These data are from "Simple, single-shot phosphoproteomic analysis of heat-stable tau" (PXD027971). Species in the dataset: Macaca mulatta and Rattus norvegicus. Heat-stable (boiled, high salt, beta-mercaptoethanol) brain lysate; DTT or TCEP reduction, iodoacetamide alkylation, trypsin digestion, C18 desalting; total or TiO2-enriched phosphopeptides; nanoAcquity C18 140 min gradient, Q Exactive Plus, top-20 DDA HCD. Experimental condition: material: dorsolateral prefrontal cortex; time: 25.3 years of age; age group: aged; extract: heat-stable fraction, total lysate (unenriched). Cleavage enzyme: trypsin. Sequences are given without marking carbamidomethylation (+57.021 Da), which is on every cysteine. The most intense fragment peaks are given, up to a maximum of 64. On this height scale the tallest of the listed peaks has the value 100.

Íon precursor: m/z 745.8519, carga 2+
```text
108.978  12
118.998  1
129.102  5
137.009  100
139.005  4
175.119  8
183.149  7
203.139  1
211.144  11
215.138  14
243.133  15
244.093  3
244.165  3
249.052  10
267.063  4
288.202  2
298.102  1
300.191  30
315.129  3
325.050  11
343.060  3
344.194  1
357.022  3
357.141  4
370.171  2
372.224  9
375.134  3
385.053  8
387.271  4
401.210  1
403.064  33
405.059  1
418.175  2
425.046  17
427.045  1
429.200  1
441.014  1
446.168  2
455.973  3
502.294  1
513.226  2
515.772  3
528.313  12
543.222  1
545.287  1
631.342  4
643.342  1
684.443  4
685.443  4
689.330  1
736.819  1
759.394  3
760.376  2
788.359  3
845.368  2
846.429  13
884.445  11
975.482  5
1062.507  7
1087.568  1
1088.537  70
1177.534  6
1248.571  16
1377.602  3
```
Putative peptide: IEADSESQEDVIR [confident, 99%]
PTMs: none; Calculated mass: 1489.6896 Da; Error: -0.3 ppm; Matched intensity: 20%; Cleavages seen: 12 of 12; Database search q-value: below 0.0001; Measured neutral mass: 1489.689 Da
Ions assigned:
175.119 y1+
215.138 a2+
243.133 b2+
288.202 y2+
387.271 y3+
429.200 b4+
502.294 y4+
631.342 y5+
759.394 y6+
846.429 y7+
975.482 y8+
1062.507 y9+
1177.534 y10+
1248.571 y11+
1377.602 y12+